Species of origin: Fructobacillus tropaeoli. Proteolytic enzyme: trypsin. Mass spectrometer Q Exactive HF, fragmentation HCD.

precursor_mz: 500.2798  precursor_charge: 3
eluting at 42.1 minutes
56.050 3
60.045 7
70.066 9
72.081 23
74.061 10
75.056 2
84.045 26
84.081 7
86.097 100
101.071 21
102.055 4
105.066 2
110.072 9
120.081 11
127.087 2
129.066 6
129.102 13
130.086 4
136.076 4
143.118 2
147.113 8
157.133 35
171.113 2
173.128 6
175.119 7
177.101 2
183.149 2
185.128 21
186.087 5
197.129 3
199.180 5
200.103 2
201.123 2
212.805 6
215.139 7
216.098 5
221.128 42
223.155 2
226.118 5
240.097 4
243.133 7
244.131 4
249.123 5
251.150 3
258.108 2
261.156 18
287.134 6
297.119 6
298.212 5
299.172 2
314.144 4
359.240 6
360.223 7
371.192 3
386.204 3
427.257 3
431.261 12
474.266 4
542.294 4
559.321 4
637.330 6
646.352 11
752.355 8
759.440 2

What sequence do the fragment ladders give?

Neutral mass 1497.818 Da (precursor m/z 500.2798, 3+).

With water plus a proton (19.018) as the starting point, the y ladder from the C-terminus reads:
y1 147.113: +128.095 = K
y2 261.156: +114.043 = N
y3 360.223: +99.067 = V
y4 431.261: +71.038 = A
y5 559.321: +128.060 = Q
y6 646.352: +87.031 = S
y7 759.440: +113.088 = L/I
MH+ - last y ion: 739.38 = a gap (residues unknown)

From a start of one proton (1.007), the b ions read from the N-terminal end:
b2 185.128: +184.121 = tentatively A + L/I, order unknown
b3 298.212: +113.084 = L/I
b4 427.257: +129.045 = E

Across the two ladders, b 427.257 to the complement of y 759.440: 313.14 = a gap (residues unknown)

Reading, N- to C-terminus: (184.121 Da)LE(313.14 Da)LSQAVNK (unresolved stretches are given as masses). Each L may be isoleucine.

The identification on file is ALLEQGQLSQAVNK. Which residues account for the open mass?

- AL: calculated 184.121, observed 184.121
- QGQ: calculated 313.139, observed 313.14
Peptide mass: 1497.815 Da (calculated).

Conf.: 99%
Fragment matches:
60.045 immonium S
72.081 immonium V
74.061 y1++
84.045 immonium E-H2O
84.081 immonium K-NH3
86.097 immonium L/I
101.071 immonium Q
102.055 immonium E
129.102 y1-H2O
130.086 y1-NH3
143.118 int. AV-CO
147.113 y1
157.133 a2
171.113 int. AV
173.128 int. LS-CO
185.128 b2
186.087 int. QG
200.103 int. QA
201.123 int. LS
215.139 int. LE-CO
216.098 int. SQ
240.097 int. EQ-H2O
243.133 int. LE
244.131 y2-NH3
258.108 int. EQ
261.156 y2
287.134 int. SQA
298.212 b3
299.172 int. GQL
314.144 int. QGQ
360.223 y3
371.192 int. LEQ
386.204 int. GQLS
427.257 b4
431.261 y4
542.294 y5-NH3
559.321 y5
646.352 y6
759.440 y7
Probably mixed in: TFDYDAIR, 2+, precursor 500.74. Ions: y1 175.119, b2 249.123, y3 359.240, y4 474.266, y5 637.330, y6 752.355